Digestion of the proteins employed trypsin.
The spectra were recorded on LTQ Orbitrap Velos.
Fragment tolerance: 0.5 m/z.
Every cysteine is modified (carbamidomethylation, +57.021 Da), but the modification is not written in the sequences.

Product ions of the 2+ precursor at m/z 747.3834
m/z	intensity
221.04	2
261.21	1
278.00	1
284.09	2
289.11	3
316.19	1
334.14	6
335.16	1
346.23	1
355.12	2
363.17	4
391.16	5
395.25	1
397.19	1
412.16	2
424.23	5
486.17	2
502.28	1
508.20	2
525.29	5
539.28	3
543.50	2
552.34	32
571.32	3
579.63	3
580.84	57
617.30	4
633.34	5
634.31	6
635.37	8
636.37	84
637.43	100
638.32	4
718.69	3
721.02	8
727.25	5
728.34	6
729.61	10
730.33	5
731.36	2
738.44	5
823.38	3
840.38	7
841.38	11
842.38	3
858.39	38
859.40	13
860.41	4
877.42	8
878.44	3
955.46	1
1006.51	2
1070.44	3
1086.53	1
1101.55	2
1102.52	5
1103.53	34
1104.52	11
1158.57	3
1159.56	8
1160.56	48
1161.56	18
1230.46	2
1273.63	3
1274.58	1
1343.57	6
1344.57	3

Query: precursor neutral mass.
1492.752 Da, the result of (m/z minus 1.00728) times 2.

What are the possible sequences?
GYLGPEQLPDCLK[+4.0251] - 99%

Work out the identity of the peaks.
{"637.43": "y11 2+", "636.37": "y5", "580.84": "y10 2+", "1160.56": "y10", "858.39": "b8", "1103.53": "y9", "552.34": "y9 2+", "1161.56": "y10 13C", "1104.52": "y9 13C", "841.38": "b8-NH3", "877.42": "y7", "840.38": "b8-H2O", "334.14": "b3", "728.34": "b7-NH3", "1343.57": "b12", "727.25": "b7-H2O", "424.23": "y3", "391.16": "b4", "738.44": "prec-H2O 2+", "617.30": "b6", "363.17": "a4", "539.28": "y4", "1070.44": "b10", "842.38": "b8-NH3 13C", "1344.57": "b12 13C", "878.44": "y7 13C", "1273.63": "y11", "1230.46": "b11", "1006.51": "y8", "221.04": "b2", "955.46": "b9", "1274.58": "y11 13C"}

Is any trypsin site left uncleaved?
No.

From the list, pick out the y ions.
y3, y4, y5, y7, y8, y9, y10 and y11.

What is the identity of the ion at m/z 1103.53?
At m/z 1103.53 the ion is y9, which denotes the last 9 residues (PEQLPDCLK), charge 1+.

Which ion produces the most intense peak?
The peak at m/z 637.43 comes from y11 2+, that is, the last 11 residues (LGPEQLPDCLK), charge 2+.